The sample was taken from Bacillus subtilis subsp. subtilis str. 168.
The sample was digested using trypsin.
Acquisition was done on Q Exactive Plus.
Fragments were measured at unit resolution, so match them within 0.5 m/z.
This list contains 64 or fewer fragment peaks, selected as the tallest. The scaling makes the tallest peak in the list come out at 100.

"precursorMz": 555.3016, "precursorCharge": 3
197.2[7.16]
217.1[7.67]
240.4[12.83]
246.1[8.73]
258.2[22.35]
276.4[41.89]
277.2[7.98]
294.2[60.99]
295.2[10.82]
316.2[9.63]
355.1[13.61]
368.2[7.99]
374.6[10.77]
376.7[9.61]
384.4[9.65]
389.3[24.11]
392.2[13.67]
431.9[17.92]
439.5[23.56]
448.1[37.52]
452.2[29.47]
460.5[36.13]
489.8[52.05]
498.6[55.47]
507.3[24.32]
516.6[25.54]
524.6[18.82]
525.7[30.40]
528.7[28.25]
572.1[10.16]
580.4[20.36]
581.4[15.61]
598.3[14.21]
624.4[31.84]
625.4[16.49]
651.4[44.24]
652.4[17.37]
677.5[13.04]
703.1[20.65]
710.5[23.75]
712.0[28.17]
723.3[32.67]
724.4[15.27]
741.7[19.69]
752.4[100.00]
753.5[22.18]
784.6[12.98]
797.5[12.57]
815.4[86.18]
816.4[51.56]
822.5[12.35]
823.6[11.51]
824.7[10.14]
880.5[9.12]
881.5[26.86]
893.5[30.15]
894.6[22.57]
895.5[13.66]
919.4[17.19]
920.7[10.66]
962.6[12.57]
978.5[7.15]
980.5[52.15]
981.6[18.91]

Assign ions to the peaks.
y6 = 752.4, y5 = 651.4, y2 = 276.4, b4-17 = 452.2, y12(2+) = 712.0, b9(2+) = 507.3, y3 = 389.3, b6-17 = 710.5, y2-18 = 258.2, y6 M+1 = 753.5, b5-18 = 580.4, y5 M+1 = 652.4, b5 or y10(2+) = 598.3, b7 = 784.6, y7 = 880.5

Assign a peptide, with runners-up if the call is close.
QIKVEEGQTVYIEK
Assignment confidence: 99%

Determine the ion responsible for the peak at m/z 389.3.
m/z 389.3 represents y3, namely the last 3 residues (IEK), charge 1+.

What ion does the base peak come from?
The peak at m/z 752.4 is y6: the last 6 residues (TVYIEK), charge 1+.